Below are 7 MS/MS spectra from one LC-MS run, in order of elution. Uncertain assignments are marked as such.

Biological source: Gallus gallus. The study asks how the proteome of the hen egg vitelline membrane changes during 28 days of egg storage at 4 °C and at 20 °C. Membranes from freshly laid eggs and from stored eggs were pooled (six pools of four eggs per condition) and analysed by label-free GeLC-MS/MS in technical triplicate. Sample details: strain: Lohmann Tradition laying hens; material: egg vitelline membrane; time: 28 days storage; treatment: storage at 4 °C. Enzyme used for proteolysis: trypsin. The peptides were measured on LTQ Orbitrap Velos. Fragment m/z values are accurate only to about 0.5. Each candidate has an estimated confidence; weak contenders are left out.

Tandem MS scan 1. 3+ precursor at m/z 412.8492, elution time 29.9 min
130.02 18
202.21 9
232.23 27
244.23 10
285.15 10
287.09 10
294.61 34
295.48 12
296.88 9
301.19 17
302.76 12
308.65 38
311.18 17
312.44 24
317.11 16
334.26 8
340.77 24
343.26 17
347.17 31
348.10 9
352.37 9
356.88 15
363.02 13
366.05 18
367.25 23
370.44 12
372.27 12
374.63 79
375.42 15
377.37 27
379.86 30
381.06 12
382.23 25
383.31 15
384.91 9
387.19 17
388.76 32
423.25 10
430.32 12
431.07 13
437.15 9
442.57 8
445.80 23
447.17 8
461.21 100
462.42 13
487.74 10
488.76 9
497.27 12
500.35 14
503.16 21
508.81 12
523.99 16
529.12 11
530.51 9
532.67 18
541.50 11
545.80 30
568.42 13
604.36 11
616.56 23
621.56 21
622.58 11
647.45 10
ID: SRWWC(+57.02)NDGR, 0.99
Modified residues: carbamidomethylation on C5; Protein: Lysozyme C (LYZ, P00698); Residues: 78-86
Interpreted peaks: y4 461.21, b4++ 308.65, b5++ 388.76, y3 347.17, y2 232.23, b6++ 445.80, y5++ 311.18, y7++ 497.27, b3 430.32, b2 244.23

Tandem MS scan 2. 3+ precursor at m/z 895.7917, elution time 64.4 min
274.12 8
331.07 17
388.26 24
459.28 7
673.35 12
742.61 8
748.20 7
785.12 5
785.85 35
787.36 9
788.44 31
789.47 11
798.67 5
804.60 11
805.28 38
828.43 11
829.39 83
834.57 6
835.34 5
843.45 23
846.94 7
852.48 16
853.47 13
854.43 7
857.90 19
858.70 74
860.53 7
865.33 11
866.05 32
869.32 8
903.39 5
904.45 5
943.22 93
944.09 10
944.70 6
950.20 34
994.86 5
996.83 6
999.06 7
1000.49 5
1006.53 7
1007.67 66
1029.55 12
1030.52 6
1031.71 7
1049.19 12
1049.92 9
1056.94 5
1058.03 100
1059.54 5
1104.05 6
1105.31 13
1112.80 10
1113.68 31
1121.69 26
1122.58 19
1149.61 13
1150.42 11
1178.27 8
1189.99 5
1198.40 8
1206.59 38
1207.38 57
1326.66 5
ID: IC(+57.02)GLQTKVESPQGLRDDTALN(+0.98)NVR, 0.90
Modified residues: carbamidomethylation on C2 and deamidation on N21; Protein: Vitelline membrane outer layer protein 1 (VMO1, P41366); Residues: 155-178
Interpreted peaks: y19++ 1058.03, y17++ 943.22, y15++ 829.39, y22++ or b22++ 1206.59, y14++ or y21+++ 785.85, y7 788.44, y20++ 1121.69, y3 388.26, b3 331.07, b21++ 1149.61, b6 673.35, b9 1029.55, y7 isotope 789.47, y20-H2O++ 1112.80, y21++ 1178.27, b9 isotope 1030.52, b15++ 834.57, y8 903.39, y12-H2O 1326.66

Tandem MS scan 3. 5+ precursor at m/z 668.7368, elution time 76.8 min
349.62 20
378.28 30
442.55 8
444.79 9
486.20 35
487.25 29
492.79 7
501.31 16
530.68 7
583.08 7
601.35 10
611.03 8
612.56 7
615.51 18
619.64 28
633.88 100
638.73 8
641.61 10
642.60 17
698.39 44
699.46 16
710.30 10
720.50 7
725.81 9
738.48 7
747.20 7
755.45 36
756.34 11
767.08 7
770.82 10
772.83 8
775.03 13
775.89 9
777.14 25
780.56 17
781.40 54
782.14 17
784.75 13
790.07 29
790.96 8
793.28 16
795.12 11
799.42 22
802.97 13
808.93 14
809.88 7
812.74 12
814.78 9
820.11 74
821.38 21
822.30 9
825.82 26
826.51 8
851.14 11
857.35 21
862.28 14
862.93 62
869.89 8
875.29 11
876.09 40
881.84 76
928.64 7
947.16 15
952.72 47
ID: no peptide assigned

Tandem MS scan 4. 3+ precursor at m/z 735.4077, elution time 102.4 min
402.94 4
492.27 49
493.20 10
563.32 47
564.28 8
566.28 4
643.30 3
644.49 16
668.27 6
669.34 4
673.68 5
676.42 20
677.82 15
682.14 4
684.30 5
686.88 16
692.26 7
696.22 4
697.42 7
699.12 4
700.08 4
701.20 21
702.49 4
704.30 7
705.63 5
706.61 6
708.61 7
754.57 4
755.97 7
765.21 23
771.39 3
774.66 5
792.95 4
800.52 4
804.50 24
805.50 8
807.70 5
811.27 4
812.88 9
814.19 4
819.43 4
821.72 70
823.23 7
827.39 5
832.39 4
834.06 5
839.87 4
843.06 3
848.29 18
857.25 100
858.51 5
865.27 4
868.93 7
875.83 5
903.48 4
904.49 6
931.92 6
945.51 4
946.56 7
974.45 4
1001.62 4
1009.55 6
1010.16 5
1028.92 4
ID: SVGVIKLPYASN(+0.98)GIQIAPYGR, 0.95
Modified residues: deamidation on N12
Interpreted peaks: b17++ 857.25, b16++ 821.72, y4 492.27, y5 563.32, y7 804.50, b15++ 765.21, b14++ 701.20, y6 676.42, b17-H2O++ 848.29, b13++ 644.49, y4 isotope 493.20, y5 isotope 564.28, y7 isotope 805.50, y19++ 1009.55

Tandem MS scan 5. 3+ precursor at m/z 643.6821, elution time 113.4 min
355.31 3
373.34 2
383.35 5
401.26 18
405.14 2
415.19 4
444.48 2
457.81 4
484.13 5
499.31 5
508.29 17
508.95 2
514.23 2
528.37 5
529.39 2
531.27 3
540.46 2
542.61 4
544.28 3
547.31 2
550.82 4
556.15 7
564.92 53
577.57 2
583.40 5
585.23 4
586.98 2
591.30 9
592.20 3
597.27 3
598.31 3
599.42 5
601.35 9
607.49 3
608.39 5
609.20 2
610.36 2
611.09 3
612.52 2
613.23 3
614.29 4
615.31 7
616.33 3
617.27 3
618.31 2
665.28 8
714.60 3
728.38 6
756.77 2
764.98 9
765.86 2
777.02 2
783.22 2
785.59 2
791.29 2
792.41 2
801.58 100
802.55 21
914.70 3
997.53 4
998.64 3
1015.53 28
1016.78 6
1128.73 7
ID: ETGITVN(+0.98)GNQIPLPFSLK, 0.80; ETGITVNGN(+0.98)QIPLPFSLK, 0.05
Same sequence; the site is what is uncertain.
Interpreted peaks for the leading candidate: y7 801.58, b11++ 564.92, b10 1015.53, y7 isotope 802.55, b4 401.26, b10++ 508.29, b6 601.35, y5 591.30, y14++ 764.98, y12++ 665.28, b11 1128.73, b6-H2O 583.40, b10-H2O 997.53, y8++ 457.81, y8 914.70, y5 isotope 592.20, y11++ 607.49, b10-H2O isotope 998.64, y13++ 714.60

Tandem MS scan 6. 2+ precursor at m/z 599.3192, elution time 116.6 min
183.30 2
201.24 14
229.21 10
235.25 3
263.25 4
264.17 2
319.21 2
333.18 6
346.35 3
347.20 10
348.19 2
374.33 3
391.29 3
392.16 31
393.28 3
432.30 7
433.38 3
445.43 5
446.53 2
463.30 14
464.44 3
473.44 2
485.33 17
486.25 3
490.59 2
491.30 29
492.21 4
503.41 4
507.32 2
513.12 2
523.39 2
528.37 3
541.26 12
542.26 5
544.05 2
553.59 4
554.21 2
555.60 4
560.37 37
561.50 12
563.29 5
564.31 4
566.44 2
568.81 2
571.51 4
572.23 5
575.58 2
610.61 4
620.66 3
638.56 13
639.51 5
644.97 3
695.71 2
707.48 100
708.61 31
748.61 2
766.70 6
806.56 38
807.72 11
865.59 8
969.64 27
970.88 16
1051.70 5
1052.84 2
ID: N(+0.98)LYVFGAVWK, 0.98
Modified residues: deamidation on N1; Protein: Chicken beta-microseminoprotein-like 3 (A0A8M0FGD4); Residues: 17-26
Interpreted peaks: y6 707.48, y7 806.56, y5 560.37, b3 392.16, y6 isotope 708.61, b4 491.30, y8 969.64, y4-H2O or y8++ 485.33, a2 201.24, a4 463.30, b5 638.56, y5 isotope 561.50, y7 isotope 807.72, b2 229.21, b8 865.59, y3 432.30, y2 333.18, b9 1051.70, b5 isotope 639.51, b4 isotope 492.21, y4 503.41, b3-H2O 374.33, b3 isotope 393.28, b4-H2O 473.44, b9 isotope 1052.84

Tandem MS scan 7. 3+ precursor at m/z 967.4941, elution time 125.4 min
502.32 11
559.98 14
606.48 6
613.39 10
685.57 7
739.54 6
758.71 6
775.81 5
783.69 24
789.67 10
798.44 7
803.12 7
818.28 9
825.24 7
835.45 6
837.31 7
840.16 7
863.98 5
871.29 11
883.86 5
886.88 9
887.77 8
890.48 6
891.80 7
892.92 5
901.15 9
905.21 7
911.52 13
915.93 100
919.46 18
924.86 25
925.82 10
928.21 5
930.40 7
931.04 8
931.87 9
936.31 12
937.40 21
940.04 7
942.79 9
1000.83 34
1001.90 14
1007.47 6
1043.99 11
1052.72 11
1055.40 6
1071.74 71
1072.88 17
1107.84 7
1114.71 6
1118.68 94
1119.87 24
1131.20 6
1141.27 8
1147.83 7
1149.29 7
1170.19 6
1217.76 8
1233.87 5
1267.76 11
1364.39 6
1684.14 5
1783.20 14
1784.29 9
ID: AALLEELFLAPVC(+57.02)QQVPAWM(+15.99)DDVLR, 0.25; AALLEELFLAPVC(+57.02)QQVPAW(+15.99)MDDVLR, 0.10; AALLEELFLAPVC(+57.02)QQVP(+15.99)AWMDDVLR, 0.05
Same sequence; the site is what is uncertain.
Interpreted peaks for the leading candidate: y15++ 915.93, y9 1118.68, b10 1071.74, b9 1000.83, y9 isotope 1119.87, b10 isotope 1072.88, b16 1783.20, b9 isotope 1001.90, y9++ 559.98, y4 502.32, b12 1267.76, b16 isotope 1784.29, b17-H2O++ 931.87, y10 1217.76, y17++ 1007.47, b15 1684.14